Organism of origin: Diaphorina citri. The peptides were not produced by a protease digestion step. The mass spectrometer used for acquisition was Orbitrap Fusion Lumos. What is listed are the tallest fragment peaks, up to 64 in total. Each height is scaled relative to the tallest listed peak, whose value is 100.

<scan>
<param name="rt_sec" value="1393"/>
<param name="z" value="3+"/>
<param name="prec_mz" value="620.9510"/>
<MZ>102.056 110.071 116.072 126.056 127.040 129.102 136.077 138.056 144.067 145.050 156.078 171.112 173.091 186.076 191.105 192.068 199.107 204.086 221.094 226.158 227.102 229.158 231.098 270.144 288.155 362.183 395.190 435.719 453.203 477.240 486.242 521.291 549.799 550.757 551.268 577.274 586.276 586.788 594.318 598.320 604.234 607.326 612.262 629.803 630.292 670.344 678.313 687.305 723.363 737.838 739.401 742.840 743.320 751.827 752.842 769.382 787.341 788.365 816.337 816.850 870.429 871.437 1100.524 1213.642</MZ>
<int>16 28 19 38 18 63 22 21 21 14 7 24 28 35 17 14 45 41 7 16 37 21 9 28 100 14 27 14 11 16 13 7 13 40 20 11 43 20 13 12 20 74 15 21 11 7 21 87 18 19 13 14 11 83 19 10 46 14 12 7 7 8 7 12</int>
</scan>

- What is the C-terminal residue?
  Alanine (A)

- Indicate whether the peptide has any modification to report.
  None.

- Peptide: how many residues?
  Residues: 17.

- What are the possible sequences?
  1. VRNSHEFTEASDEAPTA, secure

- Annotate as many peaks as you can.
  - immonium E, 102.056
- immonium H, 110.071
- int PT-CO, 171.112
- y2-H2O, 173.091
- y2, 191.105
- int PT, 199.107
- int TE, 231.098
- y3-H2O, 270.144
- y3, 288.155
- b6 2+, 362.183
- b7 2+, 435.719
- b8-H2O 2+, 477.240
- b8 2+, 486.242
- b9 2+, 550.757
- b5-NH3, 577.274
- b10 2+, 586.276
- b5, 594.318
- b11 2+, 629.803
- b12-H2O 2+, 678.313
- b12 2+, 687.305
- b6, 723.363
- b13-H2O 2+, 742.840
- y8-H2O, 743.320
- b13 2+, 751.827
- b14 2+, 787.341
- b7, 870.429
- b7 iso1, 871.437
- b9, 1100.524